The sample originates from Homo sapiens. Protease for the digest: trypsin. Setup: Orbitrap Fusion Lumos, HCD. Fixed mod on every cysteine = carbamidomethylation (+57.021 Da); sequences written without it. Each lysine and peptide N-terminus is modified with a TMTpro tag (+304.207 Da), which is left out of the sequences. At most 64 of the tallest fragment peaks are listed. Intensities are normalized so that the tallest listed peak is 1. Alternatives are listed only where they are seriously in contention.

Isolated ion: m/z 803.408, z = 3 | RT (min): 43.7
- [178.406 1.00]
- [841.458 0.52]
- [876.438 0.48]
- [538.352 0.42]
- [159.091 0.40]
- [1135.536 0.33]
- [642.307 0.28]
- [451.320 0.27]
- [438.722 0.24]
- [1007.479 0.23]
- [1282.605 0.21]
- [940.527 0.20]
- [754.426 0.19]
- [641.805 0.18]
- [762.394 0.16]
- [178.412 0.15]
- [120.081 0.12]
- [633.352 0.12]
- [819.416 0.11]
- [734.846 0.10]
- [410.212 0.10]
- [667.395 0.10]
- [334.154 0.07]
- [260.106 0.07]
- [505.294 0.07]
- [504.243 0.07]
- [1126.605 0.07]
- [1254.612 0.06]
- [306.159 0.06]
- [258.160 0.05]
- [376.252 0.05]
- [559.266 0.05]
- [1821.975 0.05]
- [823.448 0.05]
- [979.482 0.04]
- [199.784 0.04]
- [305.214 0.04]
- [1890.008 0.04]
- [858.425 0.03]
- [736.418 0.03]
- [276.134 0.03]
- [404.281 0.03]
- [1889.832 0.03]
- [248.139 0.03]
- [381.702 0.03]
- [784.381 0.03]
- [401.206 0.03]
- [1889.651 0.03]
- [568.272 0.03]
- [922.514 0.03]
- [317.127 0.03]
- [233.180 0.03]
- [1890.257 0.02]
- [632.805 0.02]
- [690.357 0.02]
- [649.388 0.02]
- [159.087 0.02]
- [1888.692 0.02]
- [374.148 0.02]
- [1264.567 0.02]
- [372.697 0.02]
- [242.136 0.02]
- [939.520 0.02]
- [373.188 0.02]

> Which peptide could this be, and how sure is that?
AEQEGGMQFWVSSESK
Reliability: very strong, 99%

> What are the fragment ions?
immonium F (120.081); immonium W (159.091); internal QF-CO (248.139); internal MQ (260.106); internal QF (276.134); whole tag (305.214); internal FW-CO (306.159); internal GMQ (317.127); internal FW (334.154); internal WVS (373.188); internal GGMQ (374.148); b1 (376.252); y1 (451.320); b2 (505.294); y2 (538.352); b3 (633.352); y3-H2O (649.388); y3 (667.395); y4-H2O (736.418); y4 (754.426); b4 (762.394); b5 (819.416); y5-H2O (823.448); y5 (841.458); b6-H2O (858.425); b6 (876.438); y6-H2O (922.514); y6 (940.527); a7 (979.482); b7 (1007.479); y7 (1126.605); b8 (1135.536); a9 (1254.612); b9 (1282.605)